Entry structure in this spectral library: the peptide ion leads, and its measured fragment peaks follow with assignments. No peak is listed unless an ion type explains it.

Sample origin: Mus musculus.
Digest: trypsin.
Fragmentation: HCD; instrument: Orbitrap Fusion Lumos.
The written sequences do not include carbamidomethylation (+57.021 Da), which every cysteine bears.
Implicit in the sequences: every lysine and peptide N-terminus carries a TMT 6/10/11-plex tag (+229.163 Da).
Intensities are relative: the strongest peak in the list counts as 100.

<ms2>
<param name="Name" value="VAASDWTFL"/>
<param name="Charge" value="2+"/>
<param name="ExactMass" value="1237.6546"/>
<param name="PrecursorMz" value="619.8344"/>
<MZ>120.081 132.102 159.092 221.128 230.170 249.123 279.170 301.243 329.238 372.281 400.275 443.319 471.312 530.351 540.333 558.344 655.361 673.371 831.451 859.450 932.502 942.487 960.497</MZ>
<intensity>29.7 1.5 14.7 14.4 16.6 3.2 15.0 8.6 17.6 2.8 19.7 2.6 18.7 2.6 3.8 12.3 3.7 100.0 14.2 17.3 5.0 24.4 8.6</intensity>
<assignment>"imm. F" "y1" "imm. W" "internal-TF-CO" "whole tag" "internal-TF" "y2" "a1" "b1" "a2" "b2" "a3" "b3" "a4" "b4-H2O" "b4" "b5-H2O" "b5" "a6" "b6" "a7" "b7-H2O" "b7"</assignment>
</ms2>
Estimated probability: 0.99

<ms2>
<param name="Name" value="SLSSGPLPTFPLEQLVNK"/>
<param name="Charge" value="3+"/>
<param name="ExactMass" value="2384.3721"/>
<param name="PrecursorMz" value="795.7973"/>
<MZ>120.081 230.170 340.186 376.275 430.286 468.245 490.319 517.318 586.341 589.387 604.350 643.361 661.370 702.469 758.424 830.528 843.511 871.507 1051.595 1069.609 1216.674</MZ>
<intensity>14.7 100.0 14.9 35.8 12.3 7.5 33.3 13.7 9.5 27.9 16.0 6.0 52.2 12.4 11.7 10.0 29.8 43.6 6.5 10.8 8.9</intensity>
<assignment>"imm. F" "whole tag" "internal-PLE" "y1" "b2" "internal-PLEQ" "y2" "b3" "b4-H2O" "y3" "b4" "b5-H2O" "b5" "y4" "b6" "y5" "a7" "b7" "b9-H2O" "b9" "b10"</assignment>
</ms2>
Estimated probability: 0.99

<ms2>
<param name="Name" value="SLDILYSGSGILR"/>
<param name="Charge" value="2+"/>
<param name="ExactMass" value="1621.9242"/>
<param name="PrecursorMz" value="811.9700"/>
<MZ>136.075 158.092 175.119 230.170 271.176 289.114 289.207 317.202 342.202 402.291 430.285 545.313 602.363 630.400 658.396 689.392 771.481 852.458 934.544 935.544 965.539 1078.625 1193.651</MZ>
<intensity>10.2 7.0 44.1 91.9 21.3 7.4 18.6 33.5 6.4 10.6 11.9 100.0 6.8 8.7 39.2 12.8 45.8 8.7 12.4 14.0 12.3 21.9 7.3</intensity>
<assignment>"imm. Y" "y1-NH3" "y1" "whole tag" "y2-NH3" "internal-SGSG" "a1" "b1" "internal-LDI" "a2" "b2" "b3" "y6" "a4" "b4" "y7" "b5" "y8" "b6" "b6 iso1" "y9" "y10" "y11"</assignment>
</ms2>
Estimated probability: 0.99

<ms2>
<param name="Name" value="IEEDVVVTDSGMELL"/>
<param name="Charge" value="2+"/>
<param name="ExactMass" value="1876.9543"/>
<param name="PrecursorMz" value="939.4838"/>
<MZ>230.170 261.090 315.259 343.253 374.173 472.296 601.339 716.365 787.438 815.434 886.506 914.502 1013.572 1229.639</MZ>
<intensity>40.3 7.7 7.0 10.6 3.8 9.0 8.3 97.6 5.0 100.0 6.2 98.1 31.5 5.3</intensity>
<assignment>"whole tag" "internal-ME" "a1" "b1" "internal-MEL" "b2" "b3" "b4" "a5" "b5" "a6" "b6" "b7" "b9"</assignment>
</ms2>
Estimated probability: 0.99